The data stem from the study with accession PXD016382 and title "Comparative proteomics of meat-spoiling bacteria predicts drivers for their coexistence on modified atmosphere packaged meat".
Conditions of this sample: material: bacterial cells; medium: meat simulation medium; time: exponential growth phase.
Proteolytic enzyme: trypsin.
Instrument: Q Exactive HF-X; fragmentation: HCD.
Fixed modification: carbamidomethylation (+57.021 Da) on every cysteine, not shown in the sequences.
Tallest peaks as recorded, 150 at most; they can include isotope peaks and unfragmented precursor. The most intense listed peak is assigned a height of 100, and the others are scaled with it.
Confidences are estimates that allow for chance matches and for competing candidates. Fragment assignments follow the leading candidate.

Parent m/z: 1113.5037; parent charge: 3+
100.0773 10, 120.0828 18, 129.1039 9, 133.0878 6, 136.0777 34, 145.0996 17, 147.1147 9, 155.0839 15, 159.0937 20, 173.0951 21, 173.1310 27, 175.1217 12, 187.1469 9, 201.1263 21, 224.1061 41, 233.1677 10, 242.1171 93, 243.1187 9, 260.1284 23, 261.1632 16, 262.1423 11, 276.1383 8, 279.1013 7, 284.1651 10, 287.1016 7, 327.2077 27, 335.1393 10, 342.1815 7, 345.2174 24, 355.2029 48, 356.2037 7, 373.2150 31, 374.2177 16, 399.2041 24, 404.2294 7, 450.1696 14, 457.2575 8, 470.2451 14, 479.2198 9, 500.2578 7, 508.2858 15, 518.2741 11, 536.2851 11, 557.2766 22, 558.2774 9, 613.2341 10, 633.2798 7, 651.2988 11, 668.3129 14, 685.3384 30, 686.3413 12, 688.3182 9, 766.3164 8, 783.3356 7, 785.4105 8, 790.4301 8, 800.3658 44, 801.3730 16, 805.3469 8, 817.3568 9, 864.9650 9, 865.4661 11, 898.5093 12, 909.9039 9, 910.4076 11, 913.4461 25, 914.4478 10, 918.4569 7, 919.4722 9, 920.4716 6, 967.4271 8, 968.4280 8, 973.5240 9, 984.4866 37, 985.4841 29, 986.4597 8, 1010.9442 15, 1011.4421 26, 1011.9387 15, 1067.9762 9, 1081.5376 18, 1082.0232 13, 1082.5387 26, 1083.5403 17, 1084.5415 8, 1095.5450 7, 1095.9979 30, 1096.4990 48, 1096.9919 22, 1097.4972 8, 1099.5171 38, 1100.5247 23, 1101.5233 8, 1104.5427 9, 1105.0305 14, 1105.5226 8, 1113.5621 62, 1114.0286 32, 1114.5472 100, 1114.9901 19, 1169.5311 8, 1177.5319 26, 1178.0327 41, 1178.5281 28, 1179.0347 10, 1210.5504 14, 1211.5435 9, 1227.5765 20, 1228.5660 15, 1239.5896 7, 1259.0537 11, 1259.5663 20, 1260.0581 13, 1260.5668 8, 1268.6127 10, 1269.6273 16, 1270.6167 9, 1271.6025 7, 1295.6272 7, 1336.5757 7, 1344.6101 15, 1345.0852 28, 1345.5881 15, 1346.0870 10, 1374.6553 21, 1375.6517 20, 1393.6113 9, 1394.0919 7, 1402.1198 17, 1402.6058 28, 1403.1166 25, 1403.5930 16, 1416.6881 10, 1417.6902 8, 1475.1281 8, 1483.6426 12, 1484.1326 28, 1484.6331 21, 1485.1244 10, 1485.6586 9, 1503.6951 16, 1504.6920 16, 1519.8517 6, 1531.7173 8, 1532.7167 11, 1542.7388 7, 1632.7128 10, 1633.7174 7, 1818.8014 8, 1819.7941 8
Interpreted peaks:
- y1, 147.1147
- y2, 262.1423
- y3, 399.2041
- y4, 470.2451
- y5, 557.2766
- y6, 685.3384
- y7, 800.3658
- y8, 913.4461
- y9, 984.4866
- y10, 1099.5171
- y11, 1227.5765
- y12, 1374.6553
- y13, 1503.6951
- y15, 1818.8014
- y15(2+), 909.9039
- y16(2+), 967.4271
- y17(2+), 1010.9442
- y19(2+), 1095.9979
- y20(2+), 1177.5319
- y21(2+), 1259.0537
- y23(2+), 1344.6101
- y24(2+), 1402.1198
- y25(2+), 1483.6426
- b2, 173.0951
- b3, 260.1284
- b4, 373.2150
- b5, 536.2851
- b6, 651.2988
- y1-18, 129.1039
- y6-17, 668.3129
- y7-17, 783.3356
- y11-17, 1210.5504
- y24-17(2+), 1393.6113
- y25-17(2+), 1475.1281
- b2-18, 155.0839
- b3-18, 242.1171
- b4-18, 355.2029
- b5-18, 518.2741
- b8-17, 805.3469
- a2, 145.0996
- a4, 345.2174
- a5, 508.2858
- internal-SL-28, 173.1310
- internal-SL, 201.1263
- internal-FQ, 276.1383
- internal-YD, 279.1013
- internal-DGN, 287.1016
- internal-GNY, 335.1393
- internal-YDGN, 450.1696
- internal-SLYD, 479.2198
- F immonium, 120.0828
- Y immonium, 136.0777
- W immonium, 159.0937
- b3-18 iso1, 243.1187
- b4-18 iso1, 356.2037
- b4 iso1, 374.2177
- y5 iso1, 558.2774
- y6 iso1, 686.3413
- y7 iso1, 801.3730
- y15(2+) iso1, 910.4076
- y8 iso1, 914.4478
- y9 iso1, 985.4841
- y17(2+) iso1, 1011.4421
- y17(2+) iso2, 1011.9387
- y19(2+) iso1, 1096.4990
- y19(2+) iso2, 1096.9919
- y19(2+) iso3, 1097.4972
- y10 iso1, 1100.5247
- y10 iso2, 1101.5233
- y20(2+) iso1, 1178.0327
- y20(2+) iso2, 1178.5281
- y20(2+) iso3, 1179.0347
- y11-17 iso1, 1211.5435
- y21(2+) iso1, 1259.5663
- y21(2+) iso2, 1260.0581
- y21(2+) iso3, 1260.5668
- y12 iso1, 1375.6517
- y25(2+) iso1, 1484.1326
- y25(2+) iso2, 1484.6331
- y25(2+) iso3, 1485.1244
- y13 iso1, 1504.6920
- y15 iso1, 1819.7941
Interpretation: ATSLYDGNYYGISDWEEFQDALDQSAHDK
Est. probability: 0.99
Competing matches: none
Elemental formula: C147H204N36O54; Theoretical neutral mass: 3337.4324 Da; Matched intensity: 62%; Bond coverage: 24 of 28; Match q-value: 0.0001; From protein: 2-succinyl-5-enolpyruvyl-6-hydroxy-3-cyclohexene-1-carboxylate synthase (menD, A0A1D2LSD9); Neutral mass: 3337.489 Da; Order taken from the database: A1-T2, G7-N8, G11-I12, W15-E16